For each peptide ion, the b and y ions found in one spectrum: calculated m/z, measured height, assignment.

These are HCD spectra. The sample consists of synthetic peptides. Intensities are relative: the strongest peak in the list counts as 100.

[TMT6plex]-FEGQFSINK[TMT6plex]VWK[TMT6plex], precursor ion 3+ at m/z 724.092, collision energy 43
376.276 <100> y(1)
377.239 <55> b(1)
506.281 <48> b(2)
509.844 <7> y(4) 2+
562.355 <75> y(2)
563.303 <11> b(3)
566.866 <10> y(5) 2+
623.408 <3> y(6) 2+
661.423 <26> y(3)
666.924 <4> y(7) 2+
691.361 <48> b(4)
740.458 <4> y(8) 2+
755.427 <16> b(9) 2+
804.487 <2> y(9) 2+
804.961 <7> b(10) 2+
832.998 <4> y(10) 2+
838.430 <21> b(5)
898.001 <3> b(11) 2+
925.462 <25> b(6)
1018.681 <3> y(4)
1038.546 <6> b(7)
1132.724 <6> y(5)
1152.589 <10> b(8)
1245.808 <2> y(6)
1332.840 <1> y(7)

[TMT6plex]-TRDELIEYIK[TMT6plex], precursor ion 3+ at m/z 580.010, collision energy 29
244.163 <1> b(2) 2+
245.184 <3> y(2) 2+
301.677 <32> b(3) 2+
326.715 <5> y(3) 2+
366.198 <32> b(4) 2+
376.276 <49> y(1)
422.740 <18> b(5) 2+
479.282 <43> b(6) 2+
489.360 <40> y(2)
543.803 <100> b(7) 2+
602.346 <2> b(3)
625.335 <51> b(8) 2+
652.423 <55> y(3)
681.877 <24> b(9) 2+
781.466 <36> y(4)
844.473 <6> b(5)
894.550 <7> y(5)
957.557 <7> b(6)
1007.634 <9> y(6)
1086.599 <9> b(7)
1136.676 <9> y(7)
1249.663 <4> b(8)

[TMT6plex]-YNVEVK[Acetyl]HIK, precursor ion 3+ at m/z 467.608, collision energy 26
147.113 <13> y(1)
260.197 <8> y(2)
284.184 <3> y(4) 2+
333.719 <15> y(5) 2+
393.234 <12> b(1)
397.256 <15> y(3)
398.240 <4> y(6) 2+
447.774 <5> y(7) 2+
502.784 <3> b(6) 2+
507.276 <100> b(2)
567.361 <35> y(4)
571.314 <16> b(7) 2+
606.345 <61> b(3)
627.856 <7> b(8) 2+
666.430 <56> y(5)
735.387 <29> b(4)
795.472 <31> y(6)
834.456 <4> b(5)
1004.561 <6> b(6)

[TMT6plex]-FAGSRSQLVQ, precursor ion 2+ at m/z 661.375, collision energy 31
147.076 <25> y(1)
246.145 <12> y(2)
359.229 <1> y(3)
374.719 <8> b(5) 2+
377.239 <19> b(1)
409.230 <3> y(7) 2+
418.235 <7> b(6) 2+
448.276 <11> b(2)
482.264 <14> b(7) 2+
505.297 <4> b(3)
538.806 <51> b(8) 2+
588.340 <100> b(9) 2+
592.329 <6> b(4)
730.421 <2> y(6)
748.430 <3> b(5)
817.453 <4> y(7)
835.462 <4> b(6)
874.474 <15> y(8)
945.511 <33> y(9)
963.521 <3> b(7)
1076.605 <10> b(8)
1175.673 <11> b(9)

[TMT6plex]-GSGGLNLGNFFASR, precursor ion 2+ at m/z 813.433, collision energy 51
175.119 <56> y(1)
262.151 <11> y(2)
287.192 <21> b(1)
333.188 <8> y(3)
374.224 <19> b(2)
431.245 <23> b(3)
480.257 <7> y(4)
488.267 <100> b(4)
601.351 <46> b(5)
627.325 <4> y(5)
715.394 <86> b(6)
741.368 <1> y(6)
798.389 <3> y(7)
828.478 <6> b(7)
885.499 <7> b(8)
999.542 <5> b(9)

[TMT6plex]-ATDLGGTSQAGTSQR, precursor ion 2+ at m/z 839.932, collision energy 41
175.119 <38> y(1)
301.207 <33> b(1)
303.178 <8> y(2)
390.210 <8> y(3)
402.255 <14> b(2)
491.257 <4> y(4)
517.282 <100> b(3)
548.279 <11> y(5)
619.316 <9> y(6)
630.366 <16> b(4)
687.387 <17> b(5)
744.409 <18> b(6)
747.374 <5> y(7)
834.406 <8> y(8)
845.457 <13> b(7)
932.489 <9> b(8)
935.454 <4> y(9)
992.476 <6> y(10)
1049.497 <20> y(11)
1060.547 <10> b(9)
1131.584 <4> b(10)
1162.581 <49> y(12)
1188.606 <4> b(11)
1277.608 <7> y(13)
1378.656 <9> y(14)